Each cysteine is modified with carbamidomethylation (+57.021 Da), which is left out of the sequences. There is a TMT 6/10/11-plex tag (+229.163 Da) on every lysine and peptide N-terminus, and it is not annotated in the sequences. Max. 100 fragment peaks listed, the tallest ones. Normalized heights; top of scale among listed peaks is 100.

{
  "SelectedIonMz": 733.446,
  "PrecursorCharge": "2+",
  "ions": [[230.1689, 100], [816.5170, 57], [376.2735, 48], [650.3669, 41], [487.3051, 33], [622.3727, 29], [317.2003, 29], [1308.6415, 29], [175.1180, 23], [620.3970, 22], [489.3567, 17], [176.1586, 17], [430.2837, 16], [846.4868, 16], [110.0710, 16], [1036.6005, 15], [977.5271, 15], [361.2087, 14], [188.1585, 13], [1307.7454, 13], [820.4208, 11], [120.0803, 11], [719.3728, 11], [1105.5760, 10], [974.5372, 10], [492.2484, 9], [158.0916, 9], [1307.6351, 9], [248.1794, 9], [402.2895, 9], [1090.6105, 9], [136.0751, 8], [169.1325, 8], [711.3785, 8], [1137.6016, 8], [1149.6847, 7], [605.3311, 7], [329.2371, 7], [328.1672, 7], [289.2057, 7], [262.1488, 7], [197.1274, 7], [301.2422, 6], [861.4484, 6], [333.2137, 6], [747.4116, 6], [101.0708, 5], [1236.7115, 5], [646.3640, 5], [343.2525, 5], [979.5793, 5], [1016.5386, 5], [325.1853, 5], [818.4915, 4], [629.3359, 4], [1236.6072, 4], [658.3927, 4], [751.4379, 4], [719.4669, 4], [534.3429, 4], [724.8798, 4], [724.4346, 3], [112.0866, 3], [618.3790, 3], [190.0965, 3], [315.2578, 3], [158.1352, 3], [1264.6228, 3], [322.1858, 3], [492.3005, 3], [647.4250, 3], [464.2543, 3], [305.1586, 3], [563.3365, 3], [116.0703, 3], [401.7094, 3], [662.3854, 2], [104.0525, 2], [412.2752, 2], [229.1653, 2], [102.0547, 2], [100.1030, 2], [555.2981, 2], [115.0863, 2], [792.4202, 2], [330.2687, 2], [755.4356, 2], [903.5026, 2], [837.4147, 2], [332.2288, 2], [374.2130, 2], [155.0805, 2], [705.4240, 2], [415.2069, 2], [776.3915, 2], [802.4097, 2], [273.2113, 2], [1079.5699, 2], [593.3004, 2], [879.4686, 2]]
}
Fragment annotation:
* 376.2735 = y1
* 489.3567 = y2
* 620.3970 = y3
* 719.4669 = y4
* 816.5170 = y5
* 979.5793 = y6
* 1036.6005 = y7
* 1149.6847 = y8
* 317.2003 = b1
* 430.2837 = b2
* 487.3051 = b3
* 650.3669 = b4
* 846.4868 = b6
* 977.5271 = b7
* 1090.6105 = b8
* 412.2752 = b2-H2O
* 289.2057 = a1
* 402.2895 = a2
* 622.3727 = a4
* 818.4915 = a6
* 724.4346 = prec-H2O^2
* 328.1672 = internal PVM
* 104.0525 = Imm-M
* 136.0751 = Imm-Y
* 230.1689 = whole tag
Candidate peptides:
#1 SIGYPVMIK 99%
PTMs: only the fixed ones
Formula: C63[13C]8H118N12[15N]2O16S
Theoretical neutral mass: 1464.8780 Da
Matched intensity: 54%
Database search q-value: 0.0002
From protein: Acetyl-CoA carboxylase (NEMVEDRAFT_v1g20079, A7RXZ3)
Residues: 203-211

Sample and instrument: In terms of species, the sample is from Nematostella vectensis. Experimental condition: material: decellularized mesoglea (extracellular matrix). The proteins underwent trypsin digestion. Spectra from Q Exactive.